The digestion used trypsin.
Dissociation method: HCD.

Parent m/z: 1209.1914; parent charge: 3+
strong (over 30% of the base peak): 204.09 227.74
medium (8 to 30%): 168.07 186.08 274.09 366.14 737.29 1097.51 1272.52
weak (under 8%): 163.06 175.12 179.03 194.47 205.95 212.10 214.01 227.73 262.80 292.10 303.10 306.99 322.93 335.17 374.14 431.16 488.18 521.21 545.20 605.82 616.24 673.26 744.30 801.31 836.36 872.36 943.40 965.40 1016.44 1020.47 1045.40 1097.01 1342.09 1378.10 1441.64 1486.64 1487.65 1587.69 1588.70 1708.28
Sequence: (ac)-MEAGGGAGAGAAGWSC(cam)PGPGPTVTTLGSYEVSEGC(cam)ER - very strong, 99%
Theoretical neutral mass: 3624.5555 Da | Explained intensity: 33% | Measured neutral mass: 3624.552 Da
Interpreted peaks:
* 175.12 = y1
* 212.10 = internal GPG
* 303.10 = b2
* 374.14 = b3
* 431.16 = b4
* 488.18 = b5
* 521.21 = y4
* 545.20 = b6
* 616.24 = b7
* 673.26 = b8
* 737.29 = y6
* 744.30 = b9
* 801.31 = b10
* 836.36 = y7
* 872.36 = b11
* 965.40 = y8
* 1097.01 = y21++
* 1097.51 = y21++ isotope
* 1272.52 = y11
* 1342.09 = y25++
* 1441.64 = y28++
* 1486.64 = y13
* 1487.65 = y13 isotope
* 1587.69 = y14
* 1588.70 = y14 isotope